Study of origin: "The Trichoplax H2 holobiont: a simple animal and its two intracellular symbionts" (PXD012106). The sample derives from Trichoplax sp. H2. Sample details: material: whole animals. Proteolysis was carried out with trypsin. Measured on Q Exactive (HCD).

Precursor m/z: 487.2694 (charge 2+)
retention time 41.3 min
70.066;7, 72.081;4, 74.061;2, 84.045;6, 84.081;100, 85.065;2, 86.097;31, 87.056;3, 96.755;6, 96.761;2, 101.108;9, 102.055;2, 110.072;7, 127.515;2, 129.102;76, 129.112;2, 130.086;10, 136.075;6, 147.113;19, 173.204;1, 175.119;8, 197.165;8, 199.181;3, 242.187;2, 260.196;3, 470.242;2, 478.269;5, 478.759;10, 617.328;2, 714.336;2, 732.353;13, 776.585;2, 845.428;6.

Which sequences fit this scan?
KLDENNLK
Reliability: near certain, 99%
Runners-up: none found

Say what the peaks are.
* 84.045 = immonium E-H2O
* 84.081 = immonium K-NH3
* 86.097 = immonium L/I
* 87.056 = immonium N
* 101.108 = a1
* 102.055 = immonium E
* 129.102 = y1-H2O
* 130.086 = y1-NH3
* 147.113 = y1
* 242.187 = b2
* 260.196 = y2
* 478.269 = precursor-H2O(2+)
* 478.759 = precursor-NH3(2+)
* 617.328 = y5
* 714.336 = b6
* 732.353 = y6
* 845.428 = y7

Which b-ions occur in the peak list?
b2 and b6.